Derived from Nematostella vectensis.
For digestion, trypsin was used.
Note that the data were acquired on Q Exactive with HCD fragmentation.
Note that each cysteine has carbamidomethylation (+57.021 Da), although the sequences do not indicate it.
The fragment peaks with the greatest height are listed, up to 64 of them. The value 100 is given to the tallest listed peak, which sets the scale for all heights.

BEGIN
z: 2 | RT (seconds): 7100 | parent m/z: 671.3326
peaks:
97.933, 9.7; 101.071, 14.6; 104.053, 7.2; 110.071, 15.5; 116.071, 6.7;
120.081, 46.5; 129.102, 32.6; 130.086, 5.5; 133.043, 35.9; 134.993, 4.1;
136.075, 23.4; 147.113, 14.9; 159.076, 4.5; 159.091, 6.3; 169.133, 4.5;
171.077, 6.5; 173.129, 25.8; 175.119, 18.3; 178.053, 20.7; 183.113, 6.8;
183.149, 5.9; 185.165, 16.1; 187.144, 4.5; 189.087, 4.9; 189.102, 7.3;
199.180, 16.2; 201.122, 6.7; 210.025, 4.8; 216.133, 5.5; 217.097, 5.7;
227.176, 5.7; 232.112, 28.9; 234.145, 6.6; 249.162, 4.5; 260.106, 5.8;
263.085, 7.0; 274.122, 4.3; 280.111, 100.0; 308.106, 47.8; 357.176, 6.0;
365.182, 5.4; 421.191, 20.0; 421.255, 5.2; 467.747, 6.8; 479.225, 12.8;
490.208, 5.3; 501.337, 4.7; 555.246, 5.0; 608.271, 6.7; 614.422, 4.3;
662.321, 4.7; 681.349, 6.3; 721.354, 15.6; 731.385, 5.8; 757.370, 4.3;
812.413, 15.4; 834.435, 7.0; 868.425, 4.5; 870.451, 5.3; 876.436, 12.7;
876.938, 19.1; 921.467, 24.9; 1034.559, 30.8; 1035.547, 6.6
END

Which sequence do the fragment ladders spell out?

The 2+ precursor at m/z 671.3326 corresponds to a neutral mass of 1340.651 Da.

With water plus a proton (19.018) as the starting point, the y ladder from the C-terminus reads:
y1 147.113: +128.095 = K
y2 234.145: +87.032 = S
y3 365.182: +131.037 = M
y4 479.225: +114.043 = N
y5 608.271: +129.046 = E
y6 721.354: +113.083 = L/I
y7 834.435: +113.081 = L/I
y8 921.467: +87.032 = S
y9 1034.559: +113.092 = L/I
Remaining mass between the last y ion and MH+: 307.10 = possibly C(+57.02) + F (order not shown)

b ladder, read from the N-terminal end, beginning with a proton (1.007):
b2 308.106: +307.099 = possibly C(+57.02) + F (order not shown)
b3 421.191: +113.085 = L/I

Putting the steps together: {307.099}LSLLENMSK. This is not a full sequence. I and L are not distinguished.

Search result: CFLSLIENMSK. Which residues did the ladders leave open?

The gap of 307.099 is C(cam)F, calculated 307.099.
Total: 1340.647 Da calculated, 1340.651 Da from the precursor.

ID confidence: confident, 99%
Interpreted peaks: y(1) (147.11), y(2) (234.15), y(3) (365.18), y(4) (479.23), y(5) (608.27), y(6) (721.35), y(7) (834.44), y(8) (921.47), y(9) (1034.56), b(2) (308.11), b(3) (421.19), y(1)-H2O (129.10), y(1)-NH3 (130.09), y(2)-H2O (216.13), b(4)-H2O (490.21), a(1) (133.04), a(2) (280.11), precursor-H2O²⁺ (662.32), int(LS-CO) (173.13), int(LS-H2O) (183.11), int(LI-CO) (199.18), int(LS) (201.12), int(LI) (227.18), int(IEN) (357.18), imm M (104.05), imm F (120.08)